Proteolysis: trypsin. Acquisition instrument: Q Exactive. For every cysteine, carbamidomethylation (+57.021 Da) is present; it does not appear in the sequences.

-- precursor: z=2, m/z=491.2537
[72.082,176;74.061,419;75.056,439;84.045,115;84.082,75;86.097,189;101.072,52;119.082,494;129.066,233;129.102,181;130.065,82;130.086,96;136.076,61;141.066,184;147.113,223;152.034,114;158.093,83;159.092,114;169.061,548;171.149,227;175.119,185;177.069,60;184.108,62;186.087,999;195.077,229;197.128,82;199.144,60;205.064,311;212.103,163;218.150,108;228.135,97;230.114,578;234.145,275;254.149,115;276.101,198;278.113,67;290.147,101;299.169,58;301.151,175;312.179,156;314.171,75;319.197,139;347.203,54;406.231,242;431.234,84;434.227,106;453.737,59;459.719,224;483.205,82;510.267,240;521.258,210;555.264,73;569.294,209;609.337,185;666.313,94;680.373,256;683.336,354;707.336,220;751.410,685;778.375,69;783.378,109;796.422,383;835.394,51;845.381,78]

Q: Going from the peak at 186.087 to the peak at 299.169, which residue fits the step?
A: Gap of 113.082 observed, consistent with residue mass 113.084 for leucine or isoleucine (L/I).

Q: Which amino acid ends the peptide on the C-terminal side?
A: K = lysine.

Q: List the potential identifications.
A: GQLNYSTAK
Match confidence: confident
Other possibilities: none close

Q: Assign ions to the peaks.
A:
mz,ion
147.113,y1
218.150,y2
319.197,y3
406.231,y4
569.294,y5
683.336,y6
796.422,y7
186.087,b2
299.169,b3
835.394,b8
129.102,y1-H2O
130.086,y1-NH3
666.313,y6-NH3
453.737,y8-H2O++
169.061,b2-NH3
158.093,a2
74.061,imm. T
84.045,imm. Q-NH3
84.082,imm. K-NH3
86.097,imm. L/I
101.072,imm. Q
136.076,imm. Y
Looks chimeric with: TQAAVYATR, charge 2, m/z 490.76; its peaks: y1 175.119, b2 230.114, b3 301.151, y3 347.203, y4 510.267, y5 609.337, y6 680.373, y7 751.410